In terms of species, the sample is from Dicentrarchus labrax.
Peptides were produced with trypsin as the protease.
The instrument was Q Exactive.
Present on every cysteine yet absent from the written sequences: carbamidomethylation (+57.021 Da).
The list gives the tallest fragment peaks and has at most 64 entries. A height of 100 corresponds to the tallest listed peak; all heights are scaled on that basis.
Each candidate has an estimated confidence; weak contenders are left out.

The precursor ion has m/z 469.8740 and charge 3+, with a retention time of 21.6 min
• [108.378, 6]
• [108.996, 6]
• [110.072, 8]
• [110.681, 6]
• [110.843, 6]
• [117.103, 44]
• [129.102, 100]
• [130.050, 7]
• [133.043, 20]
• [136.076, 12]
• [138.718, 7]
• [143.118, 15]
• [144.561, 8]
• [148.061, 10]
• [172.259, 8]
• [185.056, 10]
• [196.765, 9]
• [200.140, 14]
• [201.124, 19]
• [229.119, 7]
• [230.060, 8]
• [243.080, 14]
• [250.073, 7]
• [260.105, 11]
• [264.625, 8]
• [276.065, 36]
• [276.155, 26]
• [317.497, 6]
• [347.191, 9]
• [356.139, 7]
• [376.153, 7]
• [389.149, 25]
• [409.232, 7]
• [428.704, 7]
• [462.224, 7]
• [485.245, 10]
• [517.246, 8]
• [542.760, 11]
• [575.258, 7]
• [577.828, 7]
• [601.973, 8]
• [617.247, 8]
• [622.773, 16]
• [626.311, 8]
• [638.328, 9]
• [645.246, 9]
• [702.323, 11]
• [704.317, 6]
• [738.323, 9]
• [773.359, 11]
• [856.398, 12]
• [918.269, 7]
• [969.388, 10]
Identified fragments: 148.06 = y1 +E, 276.16 = y2 +K, 347.19 = y3 +A, 702.32 = y6 +HM(ox)A, 773.36 = y7 +A, 517.25 = y9++ +LM(ox), 260.11 = b2 +VC, 130.05 = y1-H2O, 638.33 = y6-CH4SO, 856.40 = y8-CH4SO, 485.25 = y9-CH4SO++, 617.25 = b5-H2O, 110.07 = imm(H), 133.04 = imm(C(cam))
Best candidate: VCDLM(ox)AHM(ox)AAKE
Match confidence: 0.80
Other contenders: VCDLM(ox)AHMASKE (confidence 0.15)
Precursor neutral mass: 1406.600 Da